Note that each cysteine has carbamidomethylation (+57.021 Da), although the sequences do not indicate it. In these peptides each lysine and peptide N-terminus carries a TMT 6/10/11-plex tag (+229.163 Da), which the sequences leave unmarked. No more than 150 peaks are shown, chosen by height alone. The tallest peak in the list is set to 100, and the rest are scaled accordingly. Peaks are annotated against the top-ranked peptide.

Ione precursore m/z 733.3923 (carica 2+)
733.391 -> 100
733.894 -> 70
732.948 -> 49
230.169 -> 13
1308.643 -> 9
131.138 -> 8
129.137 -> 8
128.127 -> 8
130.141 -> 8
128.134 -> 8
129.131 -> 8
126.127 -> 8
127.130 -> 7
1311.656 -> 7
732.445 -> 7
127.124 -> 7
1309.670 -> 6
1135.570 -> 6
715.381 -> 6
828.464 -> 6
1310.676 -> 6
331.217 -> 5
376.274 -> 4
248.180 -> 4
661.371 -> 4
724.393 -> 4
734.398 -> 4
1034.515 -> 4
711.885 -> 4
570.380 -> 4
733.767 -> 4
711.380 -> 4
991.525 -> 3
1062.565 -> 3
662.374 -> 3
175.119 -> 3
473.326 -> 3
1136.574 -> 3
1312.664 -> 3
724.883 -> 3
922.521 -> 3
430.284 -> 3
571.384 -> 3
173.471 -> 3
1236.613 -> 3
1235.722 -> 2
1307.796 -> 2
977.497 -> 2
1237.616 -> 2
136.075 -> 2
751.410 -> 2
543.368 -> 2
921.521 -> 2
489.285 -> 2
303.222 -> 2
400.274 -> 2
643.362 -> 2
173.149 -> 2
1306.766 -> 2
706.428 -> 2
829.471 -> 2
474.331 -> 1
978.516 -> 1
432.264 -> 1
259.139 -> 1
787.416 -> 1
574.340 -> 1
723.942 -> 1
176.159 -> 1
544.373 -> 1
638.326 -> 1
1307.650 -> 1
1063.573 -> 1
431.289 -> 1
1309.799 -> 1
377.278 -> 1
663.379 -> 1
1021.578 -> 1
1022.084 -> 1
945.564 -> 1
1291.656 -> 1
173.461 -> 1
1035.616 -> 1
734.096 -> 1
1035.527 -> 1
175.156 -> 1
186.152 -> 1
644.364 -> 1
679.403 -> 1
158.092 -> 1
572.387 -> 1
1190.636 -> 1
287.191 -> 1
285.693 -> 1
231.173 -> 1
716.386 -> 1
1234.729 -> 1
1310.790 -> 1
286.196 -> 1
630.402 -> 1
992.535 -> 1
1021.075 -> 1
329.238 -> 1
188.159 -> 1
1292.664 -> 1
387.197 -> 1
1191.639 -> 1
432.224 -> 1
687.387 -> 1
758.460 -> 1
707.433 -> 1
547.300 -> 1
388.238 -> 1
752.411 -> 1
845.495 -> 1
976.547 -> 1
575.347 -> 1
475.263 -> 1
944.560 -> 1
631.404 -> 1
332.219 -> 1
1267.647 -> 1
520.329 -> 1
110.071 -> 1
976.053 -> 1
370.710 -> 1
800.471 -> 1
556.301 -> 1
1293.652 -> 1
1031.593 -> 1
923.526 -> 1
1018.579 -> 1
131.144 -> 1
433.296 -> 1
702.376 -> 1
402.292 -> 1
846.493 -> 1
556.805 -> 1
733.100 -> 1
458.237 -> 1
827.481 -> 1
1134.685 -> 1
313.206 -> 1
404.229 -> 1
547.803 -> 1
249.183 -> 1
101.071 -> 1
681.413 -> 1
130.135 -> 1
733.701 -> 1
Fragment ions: y_1 +R at 175.119 | y_3 +QT at 404.229 | y_4 +A at 475.263 | y_5 +Y at 638.326 | y_6 +I at 751.410 | y_8 +PE at 977.497 | y_9 +G at 1034.515 | y_10 +T at 1135.570 | b_1 +T at 331.217 | b_2 +T at 432.264 | b_3 +G at 489.285 | b_5 +PE at 715.381 | b_6 +I at 828.464 | b_7 +Y at 991.525 | b_8 +A at 1062.565 | b_9 +Q at 1190.636 | b_10 +T at 1291.656 | y_1-NH3 at 158.092 | y_2-NH3 at 259.139 | y_3-NH3 at 387.197 | y_4-NH3 at 458.237 | a_1 at 303.222 | a_5 at 687.387 | a_6 at 800.471 | p-H2O^2 at 724.393 | p-NH3^2 at 724.883 | p^2 at 733.391 | imm(Q) at 101.071 | imm(Y) at 136.075 | tag ion at 230.169 | reporter at 126.127 | reporter at 127.124 | reporter at 127.130 | reporter at 128.127 | reporter at 128.134 | reporter at 129.131 | reporter at 129.137 | reporter at 130.135 | reporter at 130.141 | reporter at 131.138 | reporter at 131.144 | tag ion+i at 231.173 | b_1+i at 332.219 | b_5+i at 716.386 | p^2+i at 733.894 | p^2+2i at 734.398 | y_6+i at 752.411 | b_6+i at 829.471 | b_7+i at 992.535 | y_9+i at 1035.527 | b_8+i at 1063.573 | y_10+i at 1136.574 | b_9+i at 1191.639 | b_10+i at 1292.664
ID: TTGPEIYAQTR - 0.99
Mods: only the fixed ones
Mass error: -5.1 ppm
Bonds covered: 9 of 10
Protein: Cysteine synthase 2 (CTHT_0060870, G0SF56)
Residues: 247-257
Taxon: Chaetomium thermophilum
Precursor neutral mass: 1464.770 Da
Residues the ladder does not order: P4-E5

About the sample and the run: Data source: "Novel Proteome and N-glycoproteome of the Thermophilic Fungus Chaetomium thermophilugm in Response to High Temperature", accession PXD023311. Species sampled: Thermochaetoides thermophila. Sample conditions: strain: CGMCC 3.17990; material: mycelium; medium: CCM medium; time: 3 days growth; temperature: 30, 50 and 55 °C mixed in one TMT set; fraction: 18. Proteins were subjected to digestion with trypsin. The instrument in this experiment was Q Exactive Plus; ions were fragmented by HCD.